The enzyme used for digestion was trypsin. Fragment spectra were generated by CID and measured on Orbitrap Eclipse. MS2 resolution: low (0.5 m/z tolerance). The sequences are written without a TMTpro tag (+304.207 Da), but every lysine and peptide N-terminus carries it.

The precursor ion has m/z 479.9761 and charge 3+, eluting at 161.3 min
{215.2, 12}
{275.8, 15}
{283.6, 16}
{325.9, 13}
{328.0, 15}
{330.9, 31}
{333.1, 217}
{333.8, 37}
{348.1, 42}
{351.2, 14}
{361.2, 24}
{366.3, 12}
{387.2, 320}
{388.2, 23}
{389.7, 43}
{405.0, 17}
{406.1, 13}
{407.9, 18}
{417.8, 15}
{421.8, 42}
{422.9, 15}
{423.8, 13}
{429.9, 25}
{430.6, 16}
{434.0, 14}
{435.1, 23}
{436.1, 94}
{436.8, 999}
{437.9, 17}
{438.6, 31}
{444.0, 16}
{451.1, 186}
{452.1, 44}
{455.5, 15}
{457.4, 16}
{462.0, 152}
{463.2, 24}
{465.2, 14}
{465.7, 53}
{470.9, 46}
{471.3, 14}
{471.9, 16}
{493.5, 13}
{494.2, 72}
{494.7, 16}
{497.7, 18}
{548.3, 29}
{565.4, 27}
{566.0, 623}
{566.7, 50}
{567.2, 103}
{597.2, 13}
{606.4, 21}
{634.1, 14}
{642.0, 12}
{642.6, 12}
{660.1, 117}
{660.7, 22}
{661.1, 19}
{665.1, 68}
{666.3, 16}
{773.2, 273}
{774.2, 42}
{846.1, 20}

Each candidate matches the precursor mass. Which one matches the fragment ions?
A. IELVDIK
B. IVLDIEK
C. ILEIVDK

C, i.e. ILEIVDK. The counts of b and y ions that match are 3 for A, 2 for B and 8 for C.

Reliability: 95%
Ion assignments: 436.8: b5 2+, 566.0: y2, 387.2: b4 2+, 773.2: b4, 333.1: y3 2+, 451.1: y1, 660.1: b3, 494.2: b6 2+, 665.1: y3, 452.1: y1 iso1, 389.7: y4 2+, 774.2: b4 iso1